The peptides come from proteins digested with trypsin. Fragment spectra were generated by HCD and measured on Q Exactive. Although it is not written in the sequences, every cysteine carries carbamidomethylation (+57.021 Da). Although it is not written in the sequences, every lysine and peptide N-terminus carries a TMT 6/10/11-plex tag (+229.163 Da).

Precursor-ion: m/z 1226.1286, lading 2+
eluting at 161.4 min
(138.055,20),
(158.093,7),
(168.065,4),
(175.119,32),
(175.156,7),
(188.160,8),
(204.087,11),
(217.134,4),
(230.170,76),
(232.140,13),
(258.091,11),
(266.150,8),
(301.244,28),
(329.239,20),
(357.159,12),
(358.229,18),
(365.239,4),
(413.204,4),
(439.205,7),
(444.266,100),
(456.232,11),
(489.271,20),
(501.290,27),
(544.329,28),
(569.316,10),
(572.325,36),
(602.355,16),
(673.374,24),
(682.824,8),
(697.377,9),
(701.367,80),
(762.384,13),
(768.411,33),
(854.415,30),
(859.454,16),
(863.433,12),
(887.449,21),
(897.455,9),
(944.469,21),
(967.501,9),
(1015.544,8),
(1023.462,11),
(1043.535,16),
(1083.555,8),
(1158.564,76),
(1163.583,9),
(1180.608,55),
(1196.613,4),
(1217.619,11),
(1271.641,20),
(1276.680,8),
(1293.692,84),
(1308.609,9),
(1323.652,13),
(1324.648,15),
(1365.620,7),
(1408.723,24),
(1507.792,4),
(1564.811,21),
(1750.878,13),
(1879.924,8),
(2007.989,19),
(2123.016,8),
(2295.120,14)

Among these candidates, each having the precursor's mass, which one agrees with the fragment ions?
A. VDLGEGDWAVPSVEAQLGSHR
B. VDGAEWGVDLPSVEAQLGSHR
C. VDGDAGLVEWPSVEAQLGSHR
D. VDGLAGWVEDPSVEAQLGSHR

Candidate B, VDGAEWGVDLPSVEAQLGSHR. Matches among the b and y ions: 13 for A, 26 for B, 14 for C and 15 for D.

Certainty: 99%
Peak assignments:
- y1-NH3, 158.09
- y1, 175.12
- cleaved tag, 230.17
- a1, 301.24
- b1, 329.24
- int DLPS, 413.20
- y4-NH3, 439.21
- b2, 444.27
- y4, 456.23
- b3, 501.29
- a4, 544.33
- y5, 569.32
- b4, 572.33
- a5, 673.37
- y6, 697.38
- b5, 701.37
- y7, 768.41
- a6, 859.45
- b6, 887.45
- y8, 897.46
- b7, 944.47
- a8, 1015.54
- b8, 1043.54
- y10, 1083.56
- b9, 1158.56
- y11-NH3, 1163.58
- y11, 1180.61
- precursor-NH3++, 1217.62
- b10, 1271.64
- y12, 1293.69
- y13, 1408.72
- y14, 1507.79
- y15, 1564.81
- y16, 1750.88
- y17, 1879.92
- y19, 2007.99
- y20, 2123.02